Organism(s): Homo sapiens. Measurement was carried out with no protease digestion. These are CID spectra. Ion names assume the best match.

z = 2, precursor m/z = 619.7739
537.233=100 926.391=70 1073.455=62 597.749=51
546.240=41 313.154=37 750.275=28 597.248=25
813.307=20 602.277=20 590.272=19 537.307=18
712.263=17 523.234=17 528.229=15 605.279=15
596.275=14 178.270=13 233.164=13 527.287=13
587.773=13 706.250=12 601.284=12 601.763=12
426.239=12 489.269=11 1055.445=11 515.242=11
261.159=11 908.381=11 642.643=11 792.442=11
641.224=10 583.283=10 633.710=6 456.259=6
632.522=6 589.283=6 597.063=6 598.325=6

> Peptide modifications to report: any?
The answer is yes: oxidation on M5.

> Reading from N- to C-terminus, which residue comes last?
It is phenylalanine (F).

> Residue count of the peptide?
Residues: 10.

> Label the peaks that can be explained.
y2 313.15
y3 426.24
y4 527.29
y5 598.33
b5 641.22
b6 712.26
b7 813.31
b8 926.39
b9 1073.46
b8-H2O 908.38
b9-H2O 1055.45
parent-CH4SO++ 587.77

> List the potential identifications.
{"TYNDM[Oxidation]ATLFF": 0.99}